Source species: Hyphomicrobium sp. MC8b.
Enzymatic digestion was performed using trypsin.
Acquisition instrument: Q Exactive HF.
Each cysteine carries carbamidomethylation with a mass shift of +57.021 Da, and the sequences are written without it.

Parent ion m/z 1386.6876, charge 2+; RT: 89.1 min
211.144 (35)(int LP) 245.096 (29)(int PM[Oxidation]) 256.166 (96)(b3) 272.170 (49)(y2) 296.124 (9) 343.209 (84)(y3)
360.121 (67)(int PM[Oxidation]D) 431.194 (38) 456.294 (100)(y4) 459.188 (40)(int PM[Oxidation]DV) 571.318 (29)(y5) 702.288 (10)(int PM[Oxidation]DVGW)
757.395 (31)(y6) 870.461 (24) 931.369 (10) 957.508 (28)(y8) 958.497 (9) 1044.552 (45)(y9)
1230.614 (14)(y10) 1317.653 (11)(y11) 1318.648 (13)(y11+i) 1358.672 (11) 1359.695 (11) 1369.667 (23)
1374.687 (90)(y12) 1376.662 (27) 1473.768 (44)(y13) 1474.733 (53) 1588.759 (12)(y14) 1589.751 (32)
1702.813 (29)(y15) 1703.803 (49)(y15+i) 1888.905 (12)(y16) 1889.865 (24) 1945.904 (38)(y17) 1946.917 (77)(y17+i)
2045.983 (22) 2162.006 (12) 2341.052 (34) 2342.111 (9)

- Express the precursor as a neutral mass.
  Result 2771.361 Da; calc: (m/z − 1.00728) × 2.

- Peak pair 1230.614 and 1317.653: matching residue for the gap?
  The interval measures 87.039 and matches serine (S), residue mass 87.032.

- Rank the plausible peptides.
  AAILPM[Oxidation]DVGWNDVGSWSSLWDIAPR
Conf.: 0.85